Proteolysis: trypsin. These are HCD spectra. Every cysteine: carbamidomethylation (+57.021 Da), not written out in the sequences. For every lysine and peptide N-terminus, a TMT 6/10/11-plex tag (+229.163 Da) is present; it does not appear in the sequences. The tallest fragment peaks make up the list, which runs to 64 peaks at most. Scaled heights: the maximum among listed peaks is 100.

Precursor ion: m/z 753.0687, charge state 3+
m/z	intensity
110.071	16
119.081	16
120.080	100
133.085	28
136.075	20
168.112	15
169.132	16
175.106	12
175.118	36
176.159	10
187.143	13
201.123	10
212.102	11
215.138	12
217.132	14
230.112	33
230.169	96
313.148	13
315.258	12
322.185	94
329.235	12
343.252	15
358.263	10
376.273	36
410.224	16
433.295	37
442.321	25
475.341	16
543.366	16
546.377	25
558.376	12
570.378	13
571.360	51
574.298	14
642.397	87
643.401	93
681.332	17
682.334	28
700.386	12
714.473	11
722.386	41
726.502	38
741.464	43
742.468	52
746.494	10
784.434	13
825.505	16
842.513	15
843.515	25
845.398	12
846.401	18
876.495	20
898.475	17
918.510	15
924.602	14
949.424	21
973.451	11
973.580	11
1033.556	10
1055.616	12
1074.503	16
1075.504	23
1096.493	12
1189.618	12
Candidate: VLEAVTQTLTQYPFDFR
Confidence: 0.99
Lower-ranked matches: nothing close
PTMs: only the fixed ones
Formula: C102[13C]4H162N23[15N]O30
Monoisotopic mass: 2256.1993 Da
Precursor mass error: -6.7 ppm
Bond coverage: 9 of 16
Stretches of unproven order: Q7-Y12, P13-D15
Annotated peaks:
120.080 → immonium F
136.075 → immonium Y
175.118 → y1
230.169 → cleaved tag
322.185 → y2
329.235 → b1
442.321 → b2
543.366 → a3
571.360 → b3
642.397 → b4
681.332 → y5
741.464 → b5
842.513 → b6